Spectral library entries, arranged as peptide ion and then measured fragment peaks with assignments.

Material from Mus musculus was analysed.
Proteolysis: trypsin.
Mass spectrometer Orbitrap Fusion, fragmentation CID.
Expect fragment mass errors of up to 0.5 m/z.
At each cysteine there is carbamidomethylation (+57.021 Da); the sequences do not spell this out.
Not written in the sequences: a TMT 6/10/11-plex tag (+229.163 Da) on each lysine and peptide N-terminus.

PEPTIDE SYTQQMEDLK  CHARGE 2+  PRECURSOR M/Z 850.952
317.34 <4> b1
376.40 <11> y1
452.39 <3> a2
480.40 <7> b2
488.69 <3>
489.46 <61> y2
581.48 <8> b3
604.53 <13> y3
681.56 <3> a4
709.48 <12> b4
733.55 <12> y4
772.24 <7>
809.55 <3> a5
815.16 <3>
829.12 <8>
833.22 <5>
837.49 <10> b5
842.23 <24> parent-H2O++
864.61 <12> y5
968.62 <11> b6
974.58 <4> y6-H2O
975.61 <5> y6-NH3
992.61 <9> y6
1097.60 <15> b7
1102.76 <3> y7-H2O
1103.64 <5> y7-NH3
1120.75 <9> y7
1194.65 <3> b8-H2O
1212.64 <100> b8
1213.70 <7> b8 isotope
1221.76 <16> y8
1325.72 <16> b9
1343.83 <3>
1384.80 <9> y9
1471.86 <9>
1525.81 <5>
1542.85 <20>
1543.83 <25>
1544.86 <7>
1545.93 <13>
Estimated probability: 0.99